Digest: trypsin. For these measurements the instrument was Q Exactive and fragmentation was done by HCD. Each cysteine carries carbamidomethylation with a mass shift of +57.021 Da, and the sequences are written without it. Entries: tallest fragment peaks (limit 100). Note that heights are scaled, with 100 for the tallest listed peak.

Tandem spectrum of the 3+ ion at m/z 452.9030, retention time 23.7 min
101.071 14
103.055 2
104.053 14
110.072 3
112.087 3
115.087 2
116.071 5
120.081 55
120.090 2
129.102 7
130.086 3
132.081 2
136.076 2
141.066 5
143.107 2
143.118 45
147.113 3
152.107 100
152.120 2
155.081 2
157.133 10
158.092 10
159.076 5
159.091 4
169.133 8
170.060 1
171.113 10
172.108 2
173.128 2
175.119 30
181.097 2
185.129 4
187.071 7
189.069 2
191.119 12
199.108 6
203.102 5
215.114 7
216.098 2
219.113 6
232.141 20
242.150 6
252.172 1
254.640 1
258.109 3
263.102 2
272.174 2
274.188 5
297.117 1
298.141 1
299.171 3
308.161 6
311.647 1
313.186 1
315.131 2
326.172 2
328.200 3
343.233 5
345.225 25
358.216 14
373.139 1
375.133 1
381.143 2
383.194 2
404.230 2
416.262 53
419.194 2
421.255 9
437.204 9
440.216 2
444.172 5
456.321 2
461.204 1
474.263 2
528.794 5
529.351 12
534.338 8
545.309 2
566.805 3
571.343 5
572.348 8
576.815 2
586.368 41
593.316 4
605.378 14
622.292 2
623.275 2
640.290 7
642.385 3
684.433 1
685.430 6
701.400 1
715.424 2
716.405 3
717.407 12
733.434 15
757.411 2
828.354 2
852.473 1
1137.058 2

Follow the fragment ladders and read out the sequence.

The precursor sits at m/z 452.9030 with charge 3+, so the neutral mass is 1355.687 Da.

Series: y; read from: C-terminus; start: water plus a proton (19.018):
y1 175.119: +156.101 = R
y2 232.141: +57.022 = G
y3 345.225: +113.084 = L/I
y4 416.262: +71.037 = A
y5 529.351: +113.089 = L/I
y6 586.368: +57.017 = G
y7 717.407: +131.039 = M
Interval from the last y ion to the full peptide (MH+): 639.29 = a gap, left open

With a proton (1.007) as the starting point, the b ladder from the N-terminus reads:
b(n) 187.071: +186.064 = a gap consistent with W, or A + D, or E + G
b(n) 315.131: +128.060 = Q
b(n) 444.172: +129.041 = E
b(n) 640.290: +196.118 = a gap consistent with P + V
b(n) 828.354: +188.064 = a gap consistent with G + M, or S + T

Together the steps give [gap 186.064]QE[gap 196.118]MGLALGR, with each open stretch written as its mass. Mass does not tell L from I, so L stands for either.

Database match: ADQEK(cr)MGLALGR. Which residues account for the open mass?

186.064: AD, 186.064 by calculation
196.118: K(cr), 196.121 by calculation
The peptide's calculated mass is 1355.687 Da.

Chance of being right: 0.99
Peak annotations: 416.26 [y4], 586.37 [y6], 175.12 [y1], 345.23 [y3], 232.14 [y2], 104.05 [immonium M], 101.07 [immonium Q], 529.35 [y5], 717.41 [y7], 158.09 [y1-17], 215.11 [y2-17], 640.29 [b5], 187.07 [b2], 242.15 [int(GLA)], 159.08 [a2], 444.17 [b4], 112.09 [immonium R-17], 328.20 [y3-17], 576.82 [y10-18(2+)], 828.35 [b7], 315.13 [b3], 373.14 [int(DQE)], 311.65 [b5-18(2+)], 297.12 [b3-18]